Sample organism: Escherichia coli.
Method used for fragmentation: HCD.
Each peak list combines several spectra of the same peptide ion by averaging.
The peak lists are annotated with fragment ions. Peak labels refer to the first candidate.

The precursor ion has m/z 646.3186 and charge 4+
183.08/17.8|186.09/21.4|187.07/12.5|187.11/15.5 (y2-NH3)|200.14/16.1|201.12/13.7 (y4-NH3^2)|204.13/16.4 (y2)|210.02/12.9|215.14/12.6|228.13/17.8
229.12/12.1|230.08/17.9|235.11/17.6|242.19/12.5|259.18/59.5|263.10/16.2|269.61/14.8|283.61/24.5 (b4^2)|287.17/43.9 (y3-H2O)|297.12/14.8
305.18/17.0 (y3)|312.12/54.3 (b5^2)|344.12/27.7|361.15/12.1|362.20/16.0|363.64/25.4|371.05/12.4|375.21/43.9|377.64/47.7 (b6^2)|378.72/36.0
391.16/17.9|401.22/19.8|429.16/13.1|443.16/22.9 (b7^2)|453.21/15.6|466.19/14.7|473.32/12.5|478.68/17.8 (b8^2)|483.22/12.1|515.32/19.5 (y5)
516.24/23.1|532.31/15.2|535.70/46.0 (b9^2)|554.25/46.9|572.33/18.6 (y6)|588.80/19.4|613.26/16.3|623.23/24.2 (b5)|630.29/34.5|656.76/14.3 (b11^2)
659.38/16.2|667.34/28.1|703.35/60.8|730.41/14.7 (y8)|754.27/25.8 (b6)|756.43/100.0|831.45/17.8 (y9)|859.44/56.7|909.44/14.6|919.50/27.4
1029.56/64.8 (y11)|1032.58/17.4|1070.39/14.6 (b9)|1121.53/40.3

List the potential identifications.
C[Pyro-carbamidomethyl]REHGMMANIEIKPTTGTGPLTGK
Confidence: 0.99

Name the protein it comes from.
Glycerophosphodiester phosphodiesterase, cytoplasmic (ugpQ, P10908), residues 104 to 127.